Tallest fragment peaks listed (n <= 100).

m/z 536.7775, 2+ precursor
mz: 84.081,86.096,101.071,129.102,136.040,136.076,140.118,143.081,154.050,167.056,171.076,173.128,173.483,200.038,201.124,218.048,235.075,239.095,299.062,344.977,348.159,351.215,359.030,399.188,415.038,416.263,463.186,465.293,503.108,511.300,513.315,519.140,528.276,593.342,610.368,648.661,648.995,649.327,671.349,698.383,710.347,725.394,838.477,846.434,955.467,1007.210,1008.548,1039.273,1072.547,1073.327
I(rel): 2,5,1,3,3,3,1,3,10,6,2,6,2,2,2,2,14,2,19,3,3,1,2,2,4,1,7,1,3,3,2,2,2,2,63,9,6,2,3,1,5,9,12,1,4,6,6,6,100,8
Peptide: SM(ox)IDPPRAAV
Match confidence: very strong, 99%
Mods: oxidation on M2
Formula: C45H77N13O15S
Theoretical neutral mass: 1071.5383 Da
Error: +2.0 ppm
Explained intensity: 62%
Residues the ladder does not order: S1-M2, R7-A9
Fragment assignments: parent 1072.547, y6 610.368, b2 235.075, y8 838.477, y7 725.394, b4 463.186, Imm-L/I 86.096, b9 955.467, b3 348.159, b2-CH4SO 171.076, y5 513.315, y6-NH3 593.342, b4-CH4SO 399.188, int(PPR) 351.215, y4 416.263

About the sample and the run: Sample origin: Homo sapiens. Recorded for this sample: run type: fraction series; strain: SK-N-MC expressing HLA-A*02:01; material: cells; health: Ewing sarcoma; treatment: untreated; extract: HLA class I peptides (bb7.2 immunoprecipitation); fraction: 3. A protease was not used on the sample before the peptides were measured. The instrument in this experiment was Orbitrap Fusion.